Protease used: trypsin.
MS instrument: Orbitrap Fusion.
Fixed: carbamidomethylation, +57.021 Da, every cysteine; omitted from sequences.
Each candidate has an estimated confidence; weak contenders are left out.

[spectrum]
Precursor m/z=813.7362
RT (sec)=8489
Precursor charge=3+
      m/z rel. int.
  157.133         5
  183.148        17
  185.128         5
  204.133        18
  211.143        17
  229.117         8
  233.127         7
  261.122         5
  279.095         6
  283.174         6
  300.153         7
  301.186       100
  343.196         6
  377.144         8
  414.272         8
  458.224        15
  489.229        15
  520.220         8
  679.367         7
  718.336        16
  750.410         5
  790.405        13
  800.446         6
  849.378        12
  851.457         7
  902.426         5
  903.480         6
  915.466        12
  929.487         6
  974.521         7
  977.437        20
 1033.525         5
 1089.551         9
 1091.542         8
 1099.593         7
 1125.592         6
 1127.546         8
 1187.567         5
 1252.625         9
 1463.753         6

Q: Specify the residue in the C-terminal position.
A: Lysine, K.

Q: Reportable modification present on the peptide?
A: No reportable modification.

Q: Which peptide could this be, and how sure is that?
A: DKVDPYMQPLYDALNDFLPGK
Confidence in the match: 99%
Lower-ranked matches: none close

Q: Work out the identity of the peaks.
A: 204.133 y2, 301.186 y3, 414.272 y4, 790.405 y7, 903.480 y8, 974.521 y9, 1089.551 y10, 1252.625 y11, 343.196 b3, 458.224 b4, 718.336 b6, 849.378 b7, 977.437 b8, 1187.567 b10, 283.174 y3-H2O, 157.133 int. AL-CO, 183.148 int. PL-CO, 185.128 int. AL, 211.143 int. PL, 233.127 int. PY-CO, 261.122 int. PY, 279.095 int. YD, 300.153 int. DAL, 377.144 int. NDF, 489.229 int. PLYD, 520.220 int. PYMQ

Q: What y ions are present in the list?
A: y2, y3, y4, y7, y8, y9, y10 and y11.

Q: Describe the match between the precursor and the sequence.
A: m/z (calc) = 813.7349; error = +1.6 ppm.

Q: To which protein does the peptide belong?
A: PhoH-like protein (SPOA0006, Q5LLK3, Ruegeria pomeroyi), residues 201 to 221.